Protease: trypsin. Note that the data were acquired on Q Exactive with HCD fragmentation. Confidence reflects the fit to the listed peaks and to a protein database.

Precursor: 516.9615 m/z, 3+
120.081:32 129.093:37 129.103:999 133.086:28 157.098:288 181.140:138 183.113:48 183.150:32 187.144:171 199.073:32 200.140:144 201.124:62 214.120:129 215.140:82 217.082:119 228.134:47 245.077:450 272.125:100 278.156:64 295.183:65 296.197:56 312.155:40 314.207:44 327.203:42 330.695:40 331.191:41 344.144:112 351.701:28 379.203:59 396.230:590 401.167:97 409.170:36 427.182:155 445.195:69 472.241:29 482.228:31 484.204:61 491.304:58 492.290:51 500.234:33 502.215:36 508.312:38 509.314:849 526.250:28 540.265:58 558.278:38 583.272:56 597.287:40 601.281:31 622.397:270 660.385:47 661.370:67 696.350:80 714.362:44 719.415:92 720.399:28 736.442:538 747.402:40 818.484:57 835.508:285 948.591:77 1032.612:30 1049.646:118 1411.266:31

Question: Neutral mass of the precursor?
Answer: 1547.863 Da [(m/z − 1.00728) × 3].

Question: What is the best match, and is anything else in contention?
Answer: GVDEVTIVNILTNR(+6.02)
Estimated confidence: very high

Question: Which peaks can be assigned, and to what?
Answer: y_1 181.140; y_2 295.183; y_3 396.230; y_4 509.314; y_5 622.397; y_6 736.442; y_7 835.508; y_8 948.591; y_9 1049.646; b_2 157.098; b_3 272.125; b_4 401.167; b_5 500.234; b_6 601.281; b_7 714.362; y_2-NH3 278.156; y_3-NH3 379.203; y_4-H2O 491.304; y_4-NH3 492.290; y_6-NH3 719.415; y_7-NH3 818.484; y_9-NH3 1032.612; b_5-H2O 482.228; b_6-H2O 583.272; a_2 129.103; a_5 472.241; internal VT-H2O 183.113; internal TI-CO 187.144; internal NI-CO 200.140; internal VT 201.124; internal VN 214.120; internal TI 215.140; internal DE-CO 217.082; internal NI 228.134; internal DE 245.077; internal VTI-H2O 296.197; internal VTI 314.207; internal IVN 327.203; internal VDE 344.144; internal DEVT 445.195

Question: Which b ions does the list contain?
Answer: b2, b3, b4, b5, b6 and b7.

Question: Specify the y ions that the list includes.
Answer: y1, y2, y3, y4, y5, y6, y7, y8 and y9.

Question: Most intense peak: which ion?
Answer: The peak at m/z 129.103 is assigned to a_2, which represents the first 2 residues (GV), charge 1+, minus CO.

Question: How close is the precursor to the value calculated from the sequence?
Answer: Against the calculated m/z of 516.9611, the error is +0.8 ppm.